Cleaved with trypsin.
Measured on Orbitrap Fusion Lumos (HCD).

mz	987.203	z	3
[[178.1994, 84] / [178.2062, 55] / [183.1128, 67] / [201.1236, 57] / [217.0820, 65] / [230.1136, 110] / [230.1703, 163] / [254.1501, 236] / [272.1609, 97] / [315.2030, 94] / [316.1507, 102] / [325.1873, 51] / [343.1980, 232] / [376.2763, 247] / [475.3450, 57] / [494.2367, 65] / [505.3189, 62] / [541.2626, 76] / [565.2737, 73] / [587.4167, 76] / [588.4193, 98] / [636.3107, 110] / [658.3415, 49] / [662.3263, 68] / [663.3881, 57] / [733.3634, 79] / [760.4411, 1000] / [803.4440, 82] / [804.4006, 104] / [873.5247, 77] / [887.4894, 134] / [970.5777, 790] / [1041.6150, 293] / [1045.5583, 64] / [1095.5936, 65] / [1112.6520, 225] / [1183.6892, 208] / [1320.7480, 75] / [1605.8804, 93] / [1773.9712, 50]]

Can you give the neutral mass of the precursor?
M = (m/z − 1.00728) × 3 = 2958.587 Da.

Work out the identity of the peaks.
m/z 376.2763: y(1)
m/z 505.3189: y(2)
m/z 663.3881: y(4)
m/z 760.4411: y(5)
m/z 873.5247: y(6)
m/z 970.5777: y(7)
m/z 1041.6150: y(8)
m/z 1112.6520: y(9)
m/z 1183.6892: y(10)
m/z 1320.7480: y(11)
m/z 1605.8804: y(14)
m/z 803.4440: y(14) 2+
m/z 1773.9712: y(16)
m/z 887.4894: y(16) 2+
m/z 1045.5583: y(19) 2+
m/z 201.1236: b(2)
m/z 272.1609: b(3)
m/z 343.1980: b(4)
m/z 183.1128: b(2)-H2O
m/z 254.1501: b(3)-H2O
m/z 325.1873: b(4)-H2O
m/z 315.2030: a(4)
m/z 217.0820: internal SE
m/z 230.1136: internal QT
m/z 316.1507: internal SEV
m/z 494.2367: internal PSTHA
m/z 565.2737: internal PSTHAA
m/z 230.1703: tag ion

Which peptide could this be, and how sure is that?
LSAAISEVVSQTPAPSTHAAAPLPGTEK(+229.16) (very strong)

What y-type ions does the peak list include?
y1, y2, y4, y5, y6, y7, y8, y9, y10, y11, y14, y16 and y19.

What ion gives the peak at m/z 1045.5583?
Peak at m/z 1045.5583, assigned y(19) 2+: the last 19 residues (SQTPAPSTHAAAPLPGTEK), charge 2+.

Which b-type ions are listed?
b2, b3 and b4.